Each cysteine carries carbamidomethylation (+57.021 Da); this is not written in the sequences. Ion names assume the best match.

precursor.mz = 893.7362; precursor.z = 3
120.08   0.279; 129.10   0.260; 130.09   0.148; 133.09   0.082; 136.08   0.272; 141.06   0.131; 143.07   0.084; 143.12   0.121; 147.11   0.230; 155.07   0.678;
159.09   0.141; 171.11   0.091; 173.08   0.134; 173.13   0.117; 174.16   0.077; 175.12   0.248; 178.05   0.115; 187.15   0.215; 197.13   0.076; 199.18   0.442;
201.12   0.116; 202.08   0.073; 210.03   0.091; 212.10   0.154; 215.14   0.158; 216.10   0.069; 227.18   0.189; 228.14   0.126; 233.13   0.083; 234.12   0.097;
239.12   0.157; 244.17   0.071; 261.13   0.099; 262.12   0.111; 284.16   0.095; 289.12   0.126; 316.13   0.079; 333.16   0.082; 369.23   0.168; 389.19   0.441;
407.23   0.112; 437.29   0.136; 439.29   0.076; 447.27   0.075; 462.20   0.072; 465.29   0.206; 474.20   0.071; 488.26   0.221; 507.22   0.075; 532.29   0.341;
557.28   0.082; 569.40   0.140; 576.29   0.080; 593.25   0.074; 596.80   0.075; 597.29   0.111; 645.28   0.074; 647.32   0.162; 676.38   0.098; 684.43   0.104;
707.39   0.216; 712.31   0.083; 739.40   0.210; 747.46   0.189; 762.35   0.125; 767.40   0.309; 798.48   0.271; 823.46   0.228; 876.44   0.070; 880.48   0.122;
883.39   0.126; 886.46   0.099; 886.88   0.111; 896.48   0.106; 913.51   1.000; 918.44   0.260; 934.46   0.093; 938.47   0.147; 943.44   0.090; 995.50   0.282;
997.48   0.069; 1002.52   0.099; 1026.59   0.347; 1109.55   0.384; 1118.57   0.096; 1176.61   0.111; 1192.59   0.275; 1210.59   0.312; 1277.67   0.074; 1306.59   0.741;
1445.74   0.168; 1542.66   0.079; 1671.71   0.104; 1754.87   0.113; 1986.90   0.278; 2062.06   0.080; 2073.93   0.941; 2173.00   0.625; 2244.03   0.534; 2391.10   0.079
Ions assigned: 175.12 y1 +R, 532.29 y5, 647.32 y6 +D, 762.35 y7 +D, 918.44 y8 +R, 1306.59 y11 +WSD, 1671.71 y14 +SYD, 886.88 y15++ +T, 1986.90 y17 +TL, 2073.93 y18 +S, 2173.00 y19 +V, 2244.03 y20 +A, 2391.10 y21 +F, 289.12 b3 +SSN, 507.22 b5 +FA, 645.28 y11-NH3++, 333.16 int. NFA, 474.20 int. SDRD, 120.08 imm(F), 136.08 imm(Y), 159.09 imm(W)
Hits: {"SSNFAVSTLTSYDWSDRDDATQGR": 0.99}
Molecular formula: C112H167N33O44
Calculated mass: 2678.1845 Da
Intensity explained: 31%
Cleavages seen: 13 of 23
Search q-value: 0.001
Protein: Synergin gamma (SYNRG, Q9UMZ2)
Observed mass: 2678.187 Da
Peptide ends: one end was not made by the enzyme
Stretches of unproven order: S1-N3, T8-L9, S11-D13, W14-D16, A20-G23

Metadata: The specimen is from Homo sapiens. Sample conditions: strain: Jurkat clone E6-1; material: cells; medium: RPMI-1640 with 10% FBS. Protease for the digest: trypsin. Which instrument? Q Exactive. The software merged each recognised isotope cluster into one peak at charge 1.